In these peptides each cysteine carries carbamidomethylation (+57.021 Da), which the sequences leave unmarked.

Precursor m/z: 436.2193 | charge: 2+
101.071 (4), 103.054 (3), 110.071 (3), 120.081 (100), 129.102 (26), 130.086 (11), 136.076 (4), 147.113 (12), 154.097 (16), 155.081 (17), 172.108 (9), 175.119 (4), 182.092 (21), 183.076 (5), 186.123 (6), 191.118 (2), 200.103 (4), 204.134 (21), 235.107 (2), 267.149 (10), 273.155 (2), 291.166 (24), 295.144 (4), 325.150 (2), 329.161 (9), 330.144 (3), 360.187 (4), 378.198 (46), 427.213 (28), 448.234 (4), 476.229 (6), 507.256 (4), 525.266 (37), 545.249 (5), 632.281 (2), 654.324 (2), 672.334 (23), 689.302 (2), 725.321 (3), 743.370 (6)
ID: QAFFSSGK (confidence 99%)
Mods: none
Elemental formula: C40H58N10O12
Calculated monoisotopic mass: 870.4236 Da
Intensity explained: 87%
Backbone bonds with an ion: 7 of 7
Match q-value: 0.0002
Protein's organism: Homo sapiens
Order not fixed by the main ion series: none
Labelled peaks:
mz,ion
147.113,y1 +K
204.134,y2 +G
291.166,y3 +S
378.198,y4 +S
525.266,y5 +F
672.334,y6 +F
743.370,y7 +A
200.103,b2 +QA
725.321,b7
129.102,y1-H2O
130.086,y1-NH3
186.123,y2-H2O
273.155,y3-H2O
360.187,y4-H2O
507.256,y5-H2O
654.324,y6-H2O
182.092,b2-H2O
183.076,b2-NH3
329.161,b3-H2O
330.144,b3-NH3
476.229,b4-H2O
101.071,a1
172.108,a2
427.213,p-H2O(2+)
235.107,int FS
267.149,int FF-CO
295.144,int FF
120.081,immonium F

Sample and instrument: The sample under study is from Homo sapiens. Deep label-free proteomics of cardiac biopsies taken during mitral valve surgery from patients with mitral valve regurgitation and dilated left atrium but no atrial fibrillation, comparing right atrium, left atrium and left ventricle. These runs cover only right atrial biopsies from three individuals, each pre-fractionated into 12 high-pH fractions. Conditions of this sample: material: right atrium biopsy; clinical group: mitral valve regurgitation; fraction: 1. Cleaved with trypsin. MS2 spectra: HCD, acquired on Q Exactive.